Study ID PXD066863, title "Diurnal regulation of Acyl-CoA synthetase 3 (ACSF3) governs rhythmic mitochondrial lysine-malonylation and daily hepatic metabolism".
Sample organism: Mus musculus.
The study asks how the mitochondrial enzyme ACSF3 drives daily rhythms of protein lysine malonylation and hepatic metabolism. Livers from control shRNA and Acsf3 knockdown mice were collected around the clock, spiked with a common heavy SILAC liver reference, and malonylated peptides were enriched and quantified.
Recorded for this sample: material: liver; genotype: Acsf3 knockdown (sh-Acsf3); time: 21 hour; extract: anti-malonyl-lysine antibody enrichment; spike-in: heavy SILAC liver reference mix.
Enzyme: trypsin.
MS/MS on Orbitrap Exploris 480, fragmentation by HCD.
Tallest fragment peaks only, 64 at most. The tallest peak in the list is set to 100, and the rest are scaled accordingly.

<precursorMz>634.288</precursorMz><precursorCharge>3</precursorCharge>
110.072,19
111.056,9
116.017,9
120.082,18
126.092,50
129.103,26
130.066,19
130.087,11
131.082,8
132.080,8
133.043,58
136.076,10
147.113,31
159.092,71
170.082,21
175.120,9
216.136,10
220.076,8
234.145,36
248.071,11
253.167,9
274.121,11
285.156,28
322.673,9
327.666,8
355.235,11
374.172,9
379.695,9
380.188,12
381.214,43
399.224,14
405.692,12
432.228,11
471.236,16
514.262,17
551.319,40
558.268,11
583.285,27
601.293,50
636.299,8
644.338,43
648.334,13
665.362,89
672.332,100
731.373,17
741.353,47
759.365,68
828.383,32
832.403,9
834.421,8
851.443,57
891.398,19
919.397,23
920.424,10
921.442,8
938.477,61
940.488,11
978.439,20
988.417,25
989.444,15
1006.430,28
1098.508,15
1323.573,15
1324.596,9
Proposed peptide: IRDESASC[Carbamidomethyl]SWNK[Malonyl]FSK (0.99)
Modifications: carbamidomethylation on C8 and malonylation on K12 | Molecular formula: C80H121N23O29S | Monoisotopic mass: 1899.8421 Da | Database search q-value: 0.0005 | Protein's organism: Mus musculus | Order not shown by the fragments: I1-E4, W10-K12
Peak labels: immonium F (120.082), y1-18 (129.103), y1-17 (130.087), immonium C(cam) (133.043), y1 (147.113), immonium W (159.092), y2-18 (216.136), int SC[Carbamidomethyl]-28 (220.076), y2 (234.145), int SC[Carbamidomethyl] (248.071), b2-17 (253.167), int SW (274.121), b6-18^2+ (327.666), b7^2+ (380.188), y3 (381.214), b4 (514.262), b5-18 (583.285), b5 (601.293), a6 (644.338), b6 (672.332), a7 (731.373), b7-18 (741.353), b7 (759.365), a8 (891.398), b8 (919.397), b9-18 (988.417), b9 (1006.430)